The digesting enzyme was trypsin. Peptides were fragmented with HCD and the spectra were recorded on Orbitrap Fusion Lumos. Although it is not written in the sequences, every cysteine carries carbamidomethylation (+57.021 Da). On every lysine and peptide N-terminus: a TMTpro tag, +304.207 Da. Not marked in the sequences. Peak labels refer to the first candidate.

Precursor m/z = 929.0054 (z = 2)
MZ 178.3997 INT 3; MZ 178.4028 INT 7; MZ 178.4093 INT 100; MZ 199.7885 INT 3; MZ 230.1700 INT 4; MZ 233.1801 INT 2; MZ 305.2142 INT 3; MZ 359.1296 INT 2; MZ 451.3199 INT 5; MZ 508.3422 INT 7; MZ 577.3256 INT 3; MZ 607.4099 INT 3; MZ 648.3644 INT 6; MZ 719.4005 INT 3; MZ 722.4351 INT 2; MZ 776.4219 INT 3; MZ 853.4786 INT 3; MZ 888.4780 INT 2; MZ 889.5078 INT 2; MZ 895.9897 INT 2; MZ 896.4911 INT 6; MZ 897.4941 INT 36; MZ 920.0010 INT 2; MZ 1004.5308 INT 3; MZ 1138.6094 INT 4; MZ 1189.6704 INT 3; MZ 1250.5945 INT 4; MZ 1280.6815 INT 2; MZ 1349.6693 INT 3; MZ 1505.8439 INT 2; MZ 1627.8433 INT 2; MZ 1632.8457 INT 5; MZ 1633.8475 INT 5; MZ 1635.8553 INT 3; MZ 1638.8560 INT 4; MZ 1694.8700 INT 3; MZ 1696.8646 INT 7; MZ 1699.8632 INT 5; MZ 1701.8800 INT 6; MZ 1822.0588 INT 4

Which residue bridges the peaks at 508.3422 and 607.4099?
The residue mass of valine (V) is 99.0684, which matches the gap of 99.0677.

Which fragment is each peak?
451.3199: y1, 508.3422: y2, 607.4099: y3, 722.4351: y4, 853.4786: y5, 1138.6094: y8, 1280.6815: y10, 577.3256: b3, 648.3644: b4, 719.4005: b5, 776.4219: b6, 889.5078: b7, 1004.5308: b8, 1250.5945: b10, 1349.6693: b11, 920.0010: parent-H2O^2, 305.2142: intact tag

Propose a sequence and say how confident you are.
1. GSQAAGLDMDVGK: 0.99

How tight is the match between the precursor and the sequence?
+0.2 ppm, based on a calculated m/z of 929.0052.

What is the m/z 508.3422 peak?
The signal at m/z 508.3422 corresponds to y2, namely the last 2 residues (GK), charge 1+.

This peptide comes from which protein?
NAD kinase (NADK, O95544), residues 263 to 275.

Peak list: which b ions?
b3, b4, b5, b6, b7, b8, b10 and b11.